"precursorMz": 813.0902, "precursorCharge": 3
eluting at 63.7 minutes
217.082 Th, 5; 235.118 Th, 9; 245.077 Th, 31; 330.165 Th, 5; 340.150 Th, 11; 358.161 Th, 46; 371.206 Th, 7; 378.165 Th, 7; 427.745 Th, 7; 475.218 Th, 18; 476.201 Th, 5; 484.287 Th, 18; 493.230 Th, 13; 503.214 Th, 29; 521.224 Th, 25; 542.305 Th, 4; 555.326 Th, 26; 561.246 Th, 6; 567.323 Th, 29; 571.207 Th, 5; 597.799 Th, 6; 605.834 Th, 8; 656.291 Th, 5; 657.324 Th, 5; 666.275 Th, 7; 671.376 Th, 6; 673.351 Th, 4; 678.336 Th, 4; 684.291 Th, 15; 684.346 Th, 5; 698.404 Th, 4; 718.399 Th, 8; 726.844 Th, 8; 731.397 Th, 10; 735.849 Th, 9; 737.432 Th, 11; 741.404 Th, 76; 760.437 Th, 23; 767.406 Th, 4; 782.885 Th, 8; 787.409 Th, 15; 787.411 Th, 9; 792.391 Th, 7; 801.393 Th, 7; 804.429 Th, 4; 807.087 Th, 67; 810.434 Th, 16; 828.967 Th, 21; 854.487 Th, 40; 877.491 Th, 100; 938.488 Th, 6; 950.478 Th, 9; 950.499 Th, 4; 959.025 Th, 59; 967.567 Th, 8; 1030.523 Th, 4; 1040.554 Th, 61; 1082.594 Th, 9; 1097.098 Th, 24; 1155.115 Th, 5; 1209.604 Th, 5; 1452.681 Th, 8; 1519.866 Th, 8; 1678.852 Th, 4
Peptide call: EDLYYPHPLVQDILWASLHK - 99%
Elemental formula: C116H169N27O31
Precursor mass error: +0.4 ppm
Explained intensity: 79%
Backbone bonds with an ion: 13 of 19
Labelled peaks: 877.491 (y15++); 741.404 (y6); 807.087 (precursor-H2O+++); 1040.554 (y17++); 959.025 (y16++); 358.161 (b3); 854.487 (y7); 245.077 (b2); 503.214 (b4-H2O); 555.326 (y5); 521.224 (b4); 1097.098 (y18++); 760.437 (y13++); 828.967 (y14++); 484.287 (y4); 684.291 (b5); 493.230 (a4); 340.150 (b3-H2O); 235.118 (internal PH); 1082.594 (y9); 735.849 (b12++); 1519.866 (y13); 967.567 (y8); 605.834 (y10++); 726.844 (b12-H2O++); 1452.681 (b12-H2O); 371.206 (y6++); 427.745 (y7++); 792.391 (b13++); 666.275 (b5-H2O); 561.246 (internal YYPH); 656.291 (a5); 1209.604 (b10-H2O); 330.165 (a3); 217.082 (a2); 678.336 (b11++); 1678.852 (b14-H2O)

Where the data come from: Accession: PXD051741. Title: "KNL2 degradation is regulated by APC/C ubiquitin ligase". The analysed material came from Arabidopsis thaliana. The study asks how the kinetochore protein KNL2 is degraded in Arabidopsis and tests the role of the APC/C ubiquitin ligase. Tagged KNL2 was affinity-purified from Arabidopsis suspension cells, and the co-purified proteins were identified by gel-based LC-MS/MS to find interaction partners, including ubiquitin-pathway proteins. Sample conditions: extract: IgG bead affinity purification, in-gel tryptic digest. Protease: trypsin. Data were collected on maXis.